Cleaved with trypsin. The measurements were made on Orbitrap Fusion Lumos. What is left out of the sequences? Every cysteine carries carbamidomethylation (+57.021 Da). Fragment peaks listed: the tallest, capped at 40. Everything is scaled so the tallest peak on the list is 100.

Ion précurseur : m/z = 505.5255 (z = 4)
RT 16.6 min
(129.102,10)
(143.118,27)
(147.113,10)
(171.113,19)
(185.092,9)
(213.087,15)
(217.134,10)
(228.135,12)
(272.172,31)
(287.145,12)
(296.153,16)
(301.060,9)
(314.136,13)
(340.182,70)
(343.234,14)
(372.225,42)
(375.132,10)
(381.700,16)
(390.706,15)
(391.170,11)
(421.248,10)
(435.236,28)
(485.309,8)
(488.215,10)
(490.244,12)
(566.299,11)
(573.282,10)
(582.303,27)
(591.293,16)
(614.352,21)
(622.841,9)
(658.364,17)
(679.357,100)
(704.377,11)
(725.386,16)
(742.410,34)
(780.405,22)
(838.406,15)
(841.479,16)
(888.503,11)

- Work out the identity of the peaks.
  y1 +K: 147.113
y3 +PV: 343.234
y11^2: 622.841
y12^2 +A: 658.364
b4: 490.244
b5 +T: 591.293
b5^2: 296.153
b6 +I: 704.377
b8 +AL: 888.503
b10^2 +NE: 566.299
y1-H2O: 129.102
b5-H2O: 573.282
b5-H2O^2: 287.145

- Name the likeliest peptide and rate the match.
  1. RSM(+15.99)VTIALNEGTLHHPVK: secure, 99%
Another precursor seems to contribute: ETTPFYPR [z=2] - y2 272.172, y3 435.236, y4 582.303, y5 679.357, y6 780.405